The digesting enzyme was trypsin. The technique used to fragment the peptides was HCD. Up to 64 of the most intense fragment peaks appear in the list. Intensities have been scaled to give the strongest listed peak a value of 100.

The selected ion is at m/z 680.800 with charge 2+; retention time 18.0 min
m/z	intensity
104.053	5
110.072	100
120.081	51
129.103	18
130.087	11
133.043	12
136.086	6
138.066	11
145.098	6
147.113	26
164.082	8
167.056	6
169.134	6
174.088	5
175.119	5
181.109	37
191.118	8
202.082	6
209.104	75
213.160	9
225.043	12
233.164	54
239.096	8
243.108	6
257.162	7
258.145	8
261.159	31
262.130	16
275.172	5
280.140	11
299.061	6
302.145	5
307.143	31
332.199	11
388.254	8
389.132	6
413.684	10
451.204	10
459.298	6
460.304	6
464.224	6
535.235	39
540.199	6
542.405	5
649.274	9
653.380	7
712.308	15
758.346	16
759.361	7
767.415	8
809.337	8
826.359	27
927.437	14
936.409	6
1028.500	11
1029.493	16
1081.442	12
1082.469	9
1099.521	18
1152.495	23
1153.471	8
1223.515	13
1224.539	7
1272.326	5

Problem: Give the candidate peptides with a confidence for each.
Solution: HAAGNFNNPMC(+57.02)K
Probability correct: 0.99
Lower-ranked matches: none

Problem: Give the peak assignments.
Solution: 104.053 -> Imm-M; 110.072 -> Imm-H; 120.081 -> Imm-F; 129.103 -> y1-H2O+; 130.087 -> y1-NH3+; 133.043 -> Imm-C(cam); 147.113 -> y1+; 181.109 -> a2+; 209.104 -> b2+; 243.108 -> int(AGN); 262.130 -> b3-H2O+; 280.140 -> b3+; 307.143 -> y2+; 389.132 -> int(PMC(+57.02)); 413.684 -> b8++; 451.204 -> b5+; 535.235 -> y4+; 649.274 -> y5+; 712.308 -> b7+; 809.337 -> b8-NH3+; 826.359 -> b8+; 1081.442 -> y9+; 1152.495 -> y10+; 1223.515 -> y11+